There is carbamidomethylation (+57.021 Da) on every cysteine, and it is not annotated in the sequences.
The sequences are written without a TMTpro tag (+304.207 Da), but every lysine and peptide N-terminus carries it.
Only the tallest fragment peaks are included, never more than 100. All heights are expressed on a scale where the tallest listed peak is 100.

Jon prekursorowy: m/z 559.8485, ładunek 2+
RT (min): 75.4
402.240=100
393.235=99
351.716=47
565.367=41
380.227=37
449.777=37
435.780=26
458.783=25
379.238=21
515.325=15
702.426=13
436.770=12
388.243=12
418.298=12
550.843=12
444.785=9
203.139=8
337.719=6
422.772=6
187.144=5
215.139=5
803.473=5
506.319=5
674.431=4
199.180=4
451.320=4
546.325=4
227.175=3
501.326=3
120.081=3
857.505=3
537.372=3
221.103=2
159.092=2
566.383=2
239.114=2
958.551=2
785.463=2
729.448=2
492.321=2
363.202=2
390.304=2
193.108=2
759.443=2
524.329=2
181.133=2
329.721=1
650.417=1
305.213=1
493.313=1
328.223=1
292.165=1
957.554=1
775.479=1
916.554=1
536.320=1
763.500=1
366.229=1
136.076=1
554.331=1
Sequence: LFHTLLA (prob. 95%)
Intensity explained: 66%; Backbone bonds with an ion: 6 of 6; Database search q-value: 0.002; Precursor neutral mass: 1117.682 Da; Peptide ends: one end was not made by the enzyme
Peak identities:
120.08,imm(F)
187.14,TL-28 internal
199.18,LL-28 internal
203.14,y2
215.14,TL internal
221.10,HT-18 internal
227.18,LL internal
239.11,HT internal
305.21,cleaved tag
328.22,TLL internal
390.30,a1
393.24,b4-18(2+)
402.24,b4(2+)
418.30,b1
449.78,b5-18(2+)
458.78,b5(2+)
506.32,b6-18(2+)
515.33,b6(2+)
536.32,y5-18
537.37,a2
550.84,p-18(2+)
554.33,y5
565.37,b2
674.43,a3
702.43,b3
775.48,a4
785.46,b4-18
803.47,b4
916.55,b5

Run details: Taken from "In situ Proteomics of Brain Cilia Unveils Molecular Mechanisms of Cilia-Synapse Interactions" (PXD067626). The biological source of the sample is Mus musculus. Conditions of this sample: extract: streptavidin-enriched biotinylated proteins; fraction: fraction 10. The sample was digested using trypsin. MS/MS fragmentation: HCD.